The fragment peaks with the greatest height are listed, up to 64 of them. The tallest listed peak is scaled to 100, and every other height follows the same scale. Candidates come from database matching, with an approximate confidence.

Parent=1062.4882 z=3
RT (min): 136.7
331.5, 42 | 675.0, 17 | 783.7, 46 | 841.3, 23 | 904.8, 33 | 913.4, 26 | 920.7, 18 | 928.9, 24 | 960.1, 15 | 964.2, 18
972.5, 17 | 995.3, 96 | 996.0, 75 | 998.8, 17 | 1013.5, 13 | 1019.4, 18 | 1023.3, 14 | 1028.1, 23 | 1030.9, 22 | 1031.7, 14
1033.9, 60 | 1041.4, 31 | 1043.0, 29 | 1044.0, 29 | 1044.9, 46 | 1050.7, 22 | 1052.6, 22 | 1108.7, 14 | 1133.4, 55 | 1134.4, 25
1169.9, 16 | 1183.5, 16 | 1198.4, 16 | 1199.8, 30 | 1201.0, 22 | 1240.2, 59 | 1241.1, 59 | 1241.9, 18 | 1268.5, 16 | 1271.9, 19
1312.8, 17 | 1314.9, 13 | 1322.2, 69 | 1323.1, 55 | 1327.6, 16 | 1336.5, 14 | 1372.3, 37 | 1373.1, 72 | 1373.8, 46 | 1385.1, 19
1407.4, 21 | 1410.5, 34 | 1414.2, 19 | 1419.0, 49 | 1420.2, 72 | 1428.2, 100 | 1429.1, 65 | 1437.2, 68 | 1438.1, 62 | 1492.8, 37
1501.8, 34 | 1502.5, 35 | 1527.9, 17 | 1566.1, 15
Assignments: no ion series assigned
Possible sequences: not identified

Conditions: Source species: Homo sapiens. The sample: material: carotid atherosclerotic plaque tissue; clinical group: carotid atherosclerosis; method: SDS-PAGE in-gel tryptic digest, label-free LC-MS/MS; fraction: gel band 8. enzyme=trypsin. Tandem mass spectra were obtained by CID. The fragment scans are low resolution (about ±0.5 m/z).